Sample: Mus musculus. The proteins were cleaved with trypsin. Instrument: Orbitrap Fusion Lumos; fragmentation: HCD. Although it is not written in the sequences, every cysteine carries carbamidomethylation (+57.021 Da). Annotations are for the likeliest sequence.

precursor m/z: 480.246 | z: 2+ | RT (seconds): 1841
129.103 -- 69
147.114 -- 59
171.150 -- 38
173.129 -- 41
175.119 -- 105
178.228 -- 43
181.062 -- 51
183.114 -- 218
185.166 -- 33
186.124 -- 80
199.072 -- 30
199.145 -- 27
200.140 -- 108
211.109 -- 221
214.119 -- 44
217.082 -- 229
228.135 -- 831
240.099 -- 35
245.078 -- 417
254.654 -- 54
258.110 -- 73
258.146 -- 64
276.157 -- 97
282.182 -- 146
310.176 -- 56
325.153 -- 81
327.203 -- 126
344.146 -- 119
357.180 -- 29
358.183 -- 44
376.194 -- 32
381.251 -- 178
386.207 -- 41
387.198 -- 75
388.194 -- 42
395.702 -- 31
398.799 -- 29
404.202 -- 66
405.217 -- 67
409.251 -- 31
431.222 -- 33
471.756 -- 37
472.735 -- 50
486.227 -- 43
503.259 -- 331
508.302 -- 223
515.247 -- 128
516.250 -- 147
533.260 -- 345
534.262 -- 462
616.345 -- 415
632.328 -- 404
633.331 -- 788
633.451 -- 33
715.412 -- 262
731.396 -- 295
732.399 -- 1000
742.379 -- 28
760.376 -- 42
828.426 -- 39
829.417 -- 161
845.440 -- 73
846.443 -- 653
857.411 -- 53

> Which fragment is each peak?
175.119 is y_1, 217.082 is a_2, 245.078 is b_2, 344.146 is b_3, 503.259 is y_4, 616.345 is y_5, 715.412 is y_6

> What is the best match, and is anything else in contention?
* DEVIVNDR, fairly high, 95%
Probable second peptide in the scan: LNVVEQEK/2 at m/z 479.77, with 147.114 is y_1, 228.135 is b_2, 276.157 is y_2, 327.203 is b_3, 533.260 is y_4, 632.328 is y_5, 731.396 is y_6, 845.440 is y_7